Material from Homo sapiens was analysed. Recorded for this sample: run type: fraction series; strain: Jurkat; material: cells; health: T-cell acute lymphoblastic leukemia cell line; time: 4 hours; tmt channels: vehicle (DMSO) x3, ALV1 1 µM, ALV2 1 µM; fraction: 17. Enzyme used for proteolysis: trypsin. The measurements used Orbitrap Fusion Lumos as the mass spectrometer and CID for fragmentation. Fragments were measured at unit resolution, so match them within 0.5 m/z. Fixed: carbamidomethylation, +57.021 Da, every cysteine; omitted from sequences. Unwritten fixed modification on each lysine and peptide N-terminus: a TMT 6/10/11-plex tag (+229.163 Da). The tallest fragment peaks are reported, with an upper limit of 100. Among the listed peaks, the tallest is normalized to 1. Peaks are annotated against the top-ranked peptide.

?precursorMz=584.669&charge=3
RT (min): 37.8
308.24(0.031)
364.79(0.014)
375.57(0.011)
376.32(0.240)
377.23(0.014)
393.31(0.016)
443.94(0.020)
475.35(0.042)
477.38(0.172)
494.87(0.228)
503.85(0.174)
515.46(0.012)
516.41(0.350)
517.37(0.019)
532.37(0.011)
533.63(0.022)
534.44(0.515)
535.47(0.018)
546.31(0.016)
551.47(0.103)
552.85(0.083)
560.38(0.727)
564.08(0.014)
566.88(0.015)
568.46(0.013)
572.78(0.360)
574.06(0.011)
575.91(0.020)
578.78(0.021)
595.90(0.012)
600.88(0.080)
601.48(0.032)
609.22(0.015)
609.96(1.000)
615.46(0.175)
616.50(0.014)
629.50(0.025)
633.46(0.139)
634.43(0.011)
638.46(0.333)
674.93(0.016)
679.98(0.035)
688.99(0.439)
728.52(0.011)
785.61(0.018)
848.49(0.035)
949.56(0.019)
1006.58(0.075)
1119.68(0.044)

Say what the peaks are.
y1 +K: 376.32
y2 +T: 477.38
y3 +G: 534.44
y4 +V: 633.46
b6: 848.49
b7 +T: 949.56
b7++: 475.35
b8 +G: 1006.58
b8++: 503.85
b10++ +LV: 609.96
b11++ +G: 638.46
b12++ +T: 688.99
y7-H2O++: 443.94
b8-H2O++: 494.87
b10-H2O++: 600.88
b11-H2O++: 629.50
b12-H2O++: 679.98
y3-H2O or y8++: 516.41
b9-H2O++ or y9-H2O++: 551.47
y9++ or b9++: 560.38
y4-H2O or b4-H2O: 615.46
precursor-H2O+++: 578.78
y1 M+1: 377.23
y3 M+1: 535.47
y4 M+1: 634.43

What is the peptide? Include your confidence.
STNTSQTGLVGTK
Confidence: 99%